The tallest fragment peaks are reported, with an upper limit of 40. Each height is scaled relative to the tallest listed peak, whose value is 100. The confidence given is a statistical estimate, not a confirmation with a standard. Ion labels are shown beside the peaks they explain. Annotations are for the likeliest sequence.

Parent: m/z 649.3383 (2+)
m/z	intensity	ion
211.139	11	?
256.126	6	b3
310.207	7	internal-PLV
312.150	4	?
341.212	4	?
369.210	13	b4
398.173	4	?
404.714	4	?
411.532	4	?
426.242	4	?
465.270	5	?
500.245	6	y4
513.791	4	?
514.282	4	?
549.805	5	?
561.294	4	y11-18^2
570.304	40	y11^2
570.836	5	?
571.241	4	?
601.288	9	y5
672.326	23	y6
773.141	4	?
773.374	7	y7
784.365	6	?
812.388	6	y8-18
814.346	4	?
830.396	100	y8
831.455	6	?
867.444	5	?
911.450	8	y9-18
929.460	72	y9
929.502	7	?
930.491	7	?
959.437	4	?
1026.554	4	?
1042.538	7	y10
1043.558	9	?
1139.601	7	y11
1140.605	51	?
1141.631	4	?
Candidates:
1. SAPLVGTATTHDK [99%]
PTMs: none
Molecular formula: C55H92N16O20
Explained intensity: 65%
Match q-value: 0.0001
From protein: Fibronectin (LOC113095694, A0A6P6P760)

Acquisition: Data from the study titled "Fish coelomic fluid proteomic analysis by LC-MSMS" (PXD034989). Proteins were digested with trypsin. These spectra were measured on timsTOF Pro.